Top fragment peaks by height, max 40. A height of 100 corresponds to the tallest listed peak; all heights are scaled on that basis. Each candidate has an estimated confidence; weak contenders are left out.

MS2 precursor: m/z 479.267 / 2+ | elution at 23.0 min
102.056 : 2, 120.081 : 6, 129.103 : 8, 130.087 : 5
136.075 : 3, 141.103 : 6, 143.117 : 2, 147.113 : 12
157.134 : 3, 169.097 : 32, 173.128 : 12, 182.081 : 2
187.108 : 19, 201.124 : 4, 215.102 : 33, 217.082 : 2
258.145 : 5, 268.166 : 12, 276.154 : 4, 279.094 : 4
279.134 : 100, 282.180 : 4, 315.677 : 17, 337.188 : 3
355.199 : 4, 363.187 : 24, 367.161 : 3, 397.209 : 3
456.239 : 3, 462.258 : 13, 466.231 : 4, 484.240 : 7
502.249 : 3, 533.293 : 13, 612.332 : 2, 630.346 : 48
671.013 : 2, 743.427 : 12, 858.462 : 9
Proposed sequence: VDLPAVSEK
Confidence: 99%
Calculated monoisotopic mass: 956.5179 Da | Share of listed intensity explained: 66% | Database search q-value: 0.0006 | Neutral mass: 956.519 Da | Termini: one end was not made by the enzyme
Identified fragments: 102.056 = immonium E; 129.103 = y1-H2O; 130.087 = y1-NH3; 141.103 = int. PA-CO; 147.113 = y1; 169.097 = int. PA; 187.108 = a2; 215.102 = b2; 217.082 = int. SE; 258.145 = y2-H2O; 268.166 = int. PAV; 276.154 = y2; 282.180 = int. LPA; 315.677 = y6 2+; 355.199 = int. PAVS; 363.187 = y3; 397.209 = int. DLPA; 462.258 = y4; 484.240 = int. PAVSE; 533.293 = y5; 612.332 = y6-H2O; 630.346 = y6; 743.427 = y7; 858.462 = y8

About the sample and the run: enzyme=trypsin. Precursors were fragmented using HCD; instrument: Orbitrap Exploris 240.